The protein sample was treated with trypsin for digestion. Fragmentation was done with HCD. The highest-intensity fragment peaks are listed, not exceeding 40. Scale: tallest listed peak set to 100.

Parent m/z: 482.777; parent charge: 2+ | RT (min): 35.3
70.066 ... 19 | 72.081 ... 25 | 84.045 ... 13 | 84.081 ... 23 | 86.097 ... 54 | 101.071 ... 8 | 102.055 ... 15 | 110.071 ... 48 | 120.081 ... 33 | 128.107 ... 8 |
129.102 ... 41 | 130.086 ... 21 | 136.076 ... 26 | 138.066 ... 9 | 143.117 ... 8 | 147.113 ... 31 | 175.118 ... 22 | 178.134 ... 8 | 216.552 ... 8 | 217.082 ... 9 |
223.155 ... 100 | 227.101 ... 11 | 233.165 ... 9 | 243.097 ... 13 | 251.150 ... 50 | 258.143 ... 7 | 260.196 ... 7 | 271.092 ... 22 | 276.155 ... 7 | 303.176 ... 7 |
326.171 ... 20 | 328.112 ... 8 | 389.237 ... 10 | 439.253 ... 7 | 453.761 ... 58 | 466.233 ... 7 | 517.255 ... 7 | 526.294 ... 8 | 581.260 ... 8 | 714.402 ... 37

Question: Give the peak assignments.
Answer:
| m/z | ion |
|---|---|
| 147.113 | y1 |
| 276.155 | y2 |
| 389.237 | y3 |
| 714.402 | y6 |
| 251.150 | b2 |
| 129.102 | y1-H2O |
| 130.086 | y1-NH3 |
| 258.143 | y2-H2O |
| 223.155 | a2 |
| 227.101 | internal-PE |
| 326.171 | internal-PEV |
| 439.253 | internal-IPEV |
| 70.066 | immonium P |
| 72.081 | immonium V |
| 84.045 | immonium E-H2O |
| 84.081 | immonium K-NH3 |
| 86.097 | immonium L/I |
| 102.055 | immonium E |
| 110.071 | immonium H |

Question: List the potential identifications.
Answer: HIPEVLEK
Confidence: 95%

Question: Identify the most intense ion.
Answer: At m/z 223.155 the ion is a2, which denotes the first 2 residues (HI), charge 1+, minus CO.

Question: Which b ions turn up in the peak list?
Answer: b2.